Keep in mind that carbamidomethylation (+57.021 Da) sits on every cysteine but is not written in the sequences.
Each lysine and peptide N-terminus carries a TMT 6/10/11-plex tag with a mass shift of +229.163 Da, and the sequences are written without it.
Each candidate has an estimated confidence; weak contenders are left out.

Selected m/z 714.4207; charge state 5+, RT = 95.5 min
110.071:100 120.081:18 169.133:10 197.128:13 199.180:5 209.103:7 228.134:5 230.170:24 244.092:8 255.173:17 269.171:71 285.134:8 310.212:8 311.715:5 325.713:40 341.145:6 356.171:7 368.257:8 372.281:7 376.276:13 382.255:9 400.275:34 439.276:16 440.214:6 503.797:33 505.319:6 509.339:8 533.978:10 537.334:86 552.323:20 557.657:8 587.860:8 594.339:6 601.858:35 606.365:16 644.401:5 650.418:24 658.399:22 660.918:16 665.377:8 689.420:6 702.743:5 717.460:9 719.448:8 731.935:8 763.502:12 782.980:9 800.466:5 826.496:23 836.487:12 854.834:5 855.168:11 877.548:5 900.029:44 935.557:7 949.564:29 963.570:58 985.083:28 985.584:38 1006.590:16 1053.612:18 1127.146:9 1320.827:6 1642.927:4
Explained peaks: 110.071 -> H immonium | 120.081 -> F immonium | 169.133 -> int. PV-28 | 197.128 -> int. PV | 209.103 -> int. HA | 228.134 -> int. IN | 230.170 -> intact tag | 244.092 -> int. NE | 269.171 -> b3^2 | 285.134 -> int. FH | 310.212 -> int. PVI | 325.713 -> b4^2 | 341.145 -> int. NEP | 356.171 -> int. FHA | 372.281 -> a2 | 376.276 -> y1 | 382.255 -> b5^2 | 400.275 -> b2 | 439.276 -> b6^2 | 440.214 -> int. NEPV | 503.797 -> b7^2 | 505.319 -> y2 | 509.339 -> a3 | 533.978 -> b12^3 | 537.334 -> b3 | 552.323 -> b8^2 | 557.657 -> b13^3 | 594.339 -> int. PVIFH | 601.858 -> b9^2 | 606.365 -> y3 | 650.418 -> b4 | 658.399 -> b10^2 | 660.918 -> y7^2 | 665.377 -> int. PVIFHA | 689.420 -> int. SMIK | 702.743 -> y14^3 | 717.460 -> y8^2 | 719.448 -> y4 | 731.935 -> b11^2 | 763.502 -> b5 | 782.980 -> y9^2 | 800.466 -> b12^2 | 826.496 -> y10^2 | 854.834 -> y18^3 | 855.168 -> y18^3 13C | 877.548 -> b6 | 900.029 -> y11^2 | 949.564 -> y12^2 | 963.570 -> y6 | 985.083 -> y13^2 | 985.584 -> y13^2 13C | 1006.590 -> b7 | 1053.612 -> y14^2 | 1127.146 -> y15^2 | 1320.827 -> y7
Proposed sequence: GIHLINEPVIFHAVFSMIKPFLTEK
Certainty: very high
Modified residues: only the fixed ones; Elemental formula: C162[13C]12H274N35[15N]3O39S; Calculated monoisotopic mass: 3567.0660 Da; Precursor error: +0.3 ppm; Bond coverage: 22 of 24; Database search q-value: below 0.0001

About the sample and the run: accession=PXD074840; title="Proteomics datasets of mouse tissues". organism=Mus musculus. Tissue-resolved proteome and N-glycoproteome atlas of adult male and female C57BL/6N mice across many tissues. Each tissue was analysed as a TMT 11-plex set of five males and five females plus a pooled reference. Sample details: strain: C57BL/6N; sex: male and female mixed in TMT set. Proteolysis: trypsin. Peptides were fragmented with HCD and the spectra were recorded on Orbitrap Exploris 240.